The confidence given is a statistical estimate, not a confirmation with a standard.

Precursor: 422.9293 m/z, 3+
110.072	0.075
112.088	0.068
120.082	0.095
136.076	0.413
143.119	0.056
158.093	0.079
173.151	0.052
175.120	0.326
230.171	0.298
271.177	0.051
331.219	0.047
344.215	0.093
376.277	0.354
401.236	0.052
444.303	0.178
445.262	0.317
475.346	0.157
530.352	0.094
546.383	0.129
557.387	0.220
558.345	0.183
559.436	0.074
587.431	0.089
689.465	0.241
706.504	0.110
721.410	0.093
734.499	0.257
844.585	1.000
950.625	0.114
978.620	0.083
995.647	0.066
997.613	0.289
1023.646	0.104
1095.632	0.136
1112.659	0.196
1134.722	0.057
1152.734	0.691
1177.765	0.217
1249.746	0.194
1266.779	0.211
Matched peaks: imm. Y 136.076 | tag ion 230.171 | b1 344.215 | y1 376.277 | b2 445.262 | y2 475.346 | a3 530.352 | y3 546.383 | b3 558.345 | b4 721.410 | precursor 1266.779
Top hit: (+229.16)-NTLYAVK(+229.16), probability 90%
Modified residues: a TMT 6/10/11-plex tag on the N-terminus and a TMT 6/10/11-plex tag on K7
Formula: C53[13C]8H101N11[15N]2O15
Theoretical neutral mass: 1265.7749 Da
Precursor mass error: -7.0 ppm
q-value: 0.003
Taxon: Cupriavidus necator
Observed mass: 1265.766 Da

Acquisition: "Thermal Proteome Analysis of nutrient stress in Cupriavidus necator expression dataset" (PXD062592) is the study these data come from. The sample comes from Cupriavidus necator H16. Conditions of this sample: strain: H16; material: cells. Peptides were produced with trypsin as the protease. Run on Q Exactive. The software merged each recognised isotope cluster into one peak at charge 1.